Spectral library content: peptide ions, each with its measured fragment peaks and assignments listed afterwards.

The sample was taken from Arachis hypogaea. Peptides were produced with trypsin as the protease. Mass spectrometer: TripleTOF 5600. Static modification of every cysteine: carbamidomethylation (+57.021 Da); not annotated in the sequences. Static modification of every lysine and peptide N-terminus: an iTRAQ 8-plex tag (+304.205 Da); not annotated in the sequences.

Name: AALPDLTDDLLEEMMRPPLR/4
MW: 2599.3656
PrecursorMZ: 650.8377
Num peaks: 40
175.122 204 y1
185.095 136
201.125 102 int DL-CO
201.184 52
213.090 386
217.086 53
229.120 71 int DL
305.212 112 tag ion
325.227 62
326.166 56
326.179 56
332.112 171
348.256 62 a1
376.251 961 b1
419.293 173 a2
422.284 102
445.194 62 int DLTD
446.279 68
447.286 999 b2
465.284 139 y4-NH3
482.307 306 y4
532.369 113 a3
560.366 395 b3
560.391 68
636.330 66 y10 2+
752.431 52 y6-NH3
772.439 110 b5
772.462 135
807.885 66
807.910 56 y13 2+
1012.526 70 y8-NH3
1021.012 68 y17 2+
1029.534 76 y8
1141.527 70
1141.555 78 y9-NH3
1254.639 57 y10-NH3
1384.743 237 y11
1499.771 139 y12
1715.845 193 y14
1828.940 117 y15
Posterior probability: 0.99